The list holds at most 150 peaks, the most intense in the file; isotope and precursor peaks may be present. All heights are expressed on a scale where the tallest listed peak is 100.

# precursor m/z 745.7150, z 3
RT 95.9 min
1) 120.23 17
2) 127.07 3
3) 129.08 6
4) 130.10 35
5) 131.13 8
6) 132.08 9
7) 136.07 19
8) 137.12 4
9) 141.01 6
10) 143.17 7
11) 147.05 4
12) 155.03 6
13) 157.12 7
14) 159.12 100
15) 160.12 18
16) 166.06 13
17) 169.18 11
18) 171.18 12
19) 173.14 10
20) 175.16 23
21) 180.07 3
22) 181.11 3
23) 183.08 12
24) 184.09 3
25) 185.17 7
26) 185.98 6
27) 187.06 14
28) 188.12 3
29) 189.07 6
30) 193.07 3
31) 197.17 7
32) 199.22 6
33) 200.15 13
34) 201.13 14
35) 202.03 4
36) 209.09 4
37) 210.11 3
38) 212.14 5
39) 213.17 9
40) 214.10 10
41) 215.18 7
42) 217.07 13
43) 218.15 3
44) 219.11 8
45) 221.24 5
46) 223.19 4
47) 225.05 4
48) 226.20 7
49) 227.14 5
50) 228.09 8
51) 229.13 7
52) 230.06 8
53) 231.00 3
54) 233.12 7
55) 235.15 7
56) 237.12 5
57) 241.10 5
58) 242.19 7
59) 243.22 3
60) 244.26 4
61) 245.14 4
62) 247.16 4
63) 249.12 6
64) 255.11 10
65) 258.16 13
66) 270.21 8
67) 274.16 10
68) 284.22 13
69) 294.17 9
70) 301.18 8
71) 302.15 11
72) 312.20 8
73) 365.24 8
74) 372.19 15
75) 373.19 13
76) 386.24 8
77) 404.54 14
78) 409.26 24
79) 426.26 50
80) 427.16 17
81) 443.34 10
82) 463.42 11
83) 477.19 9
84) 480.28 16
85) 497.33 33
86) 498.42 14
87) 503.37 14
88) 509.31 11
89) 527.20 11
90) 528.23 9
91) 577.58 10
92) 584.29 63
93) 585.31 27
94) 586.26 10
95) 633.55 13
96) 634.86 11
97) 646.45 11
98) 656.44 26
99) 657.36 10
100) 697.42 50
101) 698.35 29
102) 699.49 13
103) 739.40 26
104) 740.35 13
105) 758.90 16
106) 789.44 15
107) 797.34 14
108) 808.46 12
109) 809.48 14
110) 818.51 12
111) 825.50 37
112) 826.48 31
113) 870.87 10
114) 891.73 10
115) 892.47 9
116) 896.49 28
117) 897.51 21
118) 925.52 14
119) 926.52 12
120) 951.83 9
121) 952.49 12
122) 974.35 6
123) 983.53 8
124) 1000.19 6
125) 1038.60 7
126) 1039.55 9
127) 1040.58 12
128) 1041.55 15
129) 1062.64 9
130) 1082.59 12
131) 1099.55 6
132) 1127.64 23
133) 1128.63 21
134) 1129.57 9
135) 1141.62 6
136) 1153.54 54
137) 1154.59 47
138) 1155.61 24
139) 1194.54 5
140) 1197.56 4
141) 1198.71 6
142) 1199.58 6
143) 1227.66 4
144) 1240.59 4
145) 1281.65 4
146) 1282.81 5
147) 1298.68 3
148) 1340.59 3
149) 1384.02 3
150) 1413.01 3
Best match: IGEARPDWLDWAQLSAPGPR
ID confidence: 99%
Modifications: none
Elemental formula: C101H151N29O29
Calculated monoisotopic mass: 2234.1232 Da
Mass error: -0.0 ppm
Intensity explained: 42%
Backbone bonds with an ion: 12 of 19
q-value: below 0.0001
Observed mass: 2234.123 Da
Residues the ladder does not order: I1-G2, E3-D7, P17-P19
Fragment ions: 175.16 (y1); 426.26 (y4); 497.33 (y5); 249.12 (y5++); 584.29 (y6); 697.42 (y7); 825.50 (y8); 896.49 (y9); 1082.59 (y10); 1197.56 (y11); 171.18 (b2); 739.40 (b7); 925.52 (b8); 463.42 (b8++); 1038.60 (b9); 1153.54 (b10); 577.58 (b10++); 157.12 (y1-H2O); 312.20 (y3-NH3); 409.26 (y4-NH3); 480.28 (y5-NH3); 808.46 (y8-NH3); 509.31 (b5-H2O); 143.17 (a2); 159.12 (imm W); 427.16 (y4 iso1); 498.42 (y5 iso1); 585.31 (y6 iso1); 698.35 (y7 iso1); 740.35 (b7 iso1); 897.51 (y9 iso1); 1154.59 (b10 iso1)

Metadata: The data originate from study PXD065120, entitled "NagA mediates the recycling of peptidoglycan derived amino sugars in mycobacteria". Biological source: Mycolicibacterium smegmatis. Experimental condition: material: whole cells; medium: Middlebrook 7H9; time: mid-exponential phase (OD600 0.8); genotype: wild type. The digestion used trypsin. The mass spectrometer used for acquisition was Orbitrap Fusion. Fragments were measured at unit resolution, so match them within 0.5 m/z.